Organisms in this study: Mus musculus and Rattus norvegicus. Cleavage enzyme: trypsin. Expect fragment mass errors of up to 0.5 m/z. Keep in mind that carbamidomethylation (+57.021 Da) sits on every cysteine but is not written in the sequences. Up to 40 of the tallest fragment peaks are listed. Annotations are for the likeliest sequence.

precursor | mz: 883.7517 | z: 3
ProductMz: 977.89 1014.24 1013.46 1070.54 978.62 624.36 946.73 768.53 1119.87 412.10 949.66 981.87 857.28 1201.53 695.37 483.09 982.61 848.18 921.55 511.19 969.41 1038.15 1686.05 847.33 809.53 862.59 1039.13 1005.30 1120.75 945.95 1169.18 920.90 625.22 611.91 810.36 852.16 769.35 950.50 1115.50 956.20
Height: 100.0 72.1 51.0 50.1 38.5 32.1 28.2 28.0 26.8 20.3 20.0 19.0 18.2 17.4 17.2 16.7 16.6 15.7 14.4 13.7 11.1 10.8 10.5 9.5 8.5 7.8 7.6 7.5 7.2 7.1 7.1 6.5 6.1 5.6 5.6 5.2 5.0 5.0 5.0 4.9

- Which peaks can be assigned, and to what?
  483.09 -> y9++; 611.91 -> y11++; 768.53 -> y14++; 847.33 -> y16++; 920.90 -> y17++; 949.66 -> y18++; 977.89 -> y19++; 1119.87 -> y22++; 1201.53 -> y23++; 412.10 -> b3; 511.19 -> b4; 695.37 -> b6; 809.53 -> b8; 624.36 -> y6 or b5; 969.41 -> y19-NH3++ or y19-H2O++; 810.36 -> b8 isotope

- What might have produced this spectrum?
    (-17.03)-QHYVLAGGM(+15.99)GTPSEEEPSRPSPAPR 0.99

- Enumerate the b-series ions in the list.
  b3, b4, b6 and b8.